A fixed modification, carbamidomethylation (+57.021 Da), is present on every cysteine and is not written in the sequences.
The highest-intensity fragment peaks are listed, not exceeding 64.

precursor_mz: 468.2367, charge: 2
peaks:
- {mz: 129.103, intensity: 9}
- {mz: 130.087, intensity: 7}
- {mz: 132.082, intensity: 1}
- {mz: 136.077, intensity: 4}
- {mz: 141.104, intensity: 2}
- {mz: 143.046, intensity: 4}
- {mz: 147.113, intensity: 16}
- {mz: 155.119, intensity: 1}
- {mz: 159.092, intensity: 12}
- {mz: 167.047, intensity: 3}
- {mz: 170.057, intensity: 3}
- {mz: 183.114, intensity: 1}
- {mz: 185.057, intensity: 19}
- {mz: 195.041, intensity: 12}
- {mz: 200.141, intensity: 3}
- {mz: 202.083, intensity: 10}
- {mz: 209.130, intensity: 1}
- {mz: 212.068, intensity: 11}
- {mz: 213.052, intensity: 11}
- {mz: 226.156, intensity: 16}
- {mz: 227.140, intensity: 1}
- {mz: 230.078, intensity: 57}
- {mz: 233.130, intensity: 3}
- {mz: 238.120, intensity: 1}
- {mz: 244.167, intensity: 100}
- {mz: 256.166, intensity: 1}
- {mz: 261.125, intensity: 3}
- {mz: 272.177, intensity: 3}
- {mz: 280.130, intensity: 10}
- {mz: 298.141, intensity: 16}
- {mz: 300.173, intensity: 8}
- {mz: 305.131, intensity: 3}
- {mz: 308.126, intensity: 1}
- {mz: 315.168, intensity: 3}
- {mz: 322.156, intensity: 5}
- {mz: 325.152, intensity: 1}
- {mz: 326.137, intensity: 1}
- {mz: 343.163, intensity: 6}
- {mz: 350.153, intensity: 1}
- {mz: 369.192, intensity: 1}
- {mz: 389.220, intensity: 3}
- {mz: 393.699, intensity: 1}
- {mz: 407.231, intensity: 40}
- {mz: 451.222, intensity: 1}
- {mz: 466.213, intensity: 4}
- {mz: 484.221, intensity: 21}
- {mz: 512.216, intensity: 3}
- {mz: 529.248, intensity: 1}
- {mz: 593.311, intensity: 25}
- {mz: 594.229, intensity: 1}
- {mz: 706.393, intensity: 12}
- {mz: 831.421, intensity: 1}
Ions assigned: y1 = 147.11 | y2 = 244.17 | y3 = 407.23 | y4 = 593.31 | y5 = 706.39 | b2 = 230.08 | b3 = 343.16 | b4 = 529.25 | y1-H2O = 129.10 | y1-NH3 = 130.09 | y2-H2O = 226.16 | y2-NH3 = 227.14 | y3-H2O = 389.22 | b2-H2O = 212.07 | b2-NH3 = 213.05 | b3-H2O = 325.15 | b3-NH3 = 326.14 | b4-NH3 = 512.22 | a2 = 202.08 | a3 = 315.17 | internal YP-CO = 233.13 | internal YP = 261.13 | internal IW-CO = 272.18 | internal IW = 300.17 | internal WY-CO = 322.16 | internal WY = 350.15 | imm(Y) = 136.08 | imm(W) = 159.09
Match: N(deam)NIWYPK
Estimated confidence: possible, 60%
Close rivals: NN(deam)IWYPK (possible, 40%)
The peaks do not settle the modification site.
Source protein: P2X purinoceptor 4 (P2RX4, Q99571)
Protein positions: 191-197
Species: Homo sapiens
Neutral mass: 934.459 Da

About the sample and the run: Material from Homo sapiens was analysed. Proteins were digested with trypsin. Fragmented by HCD.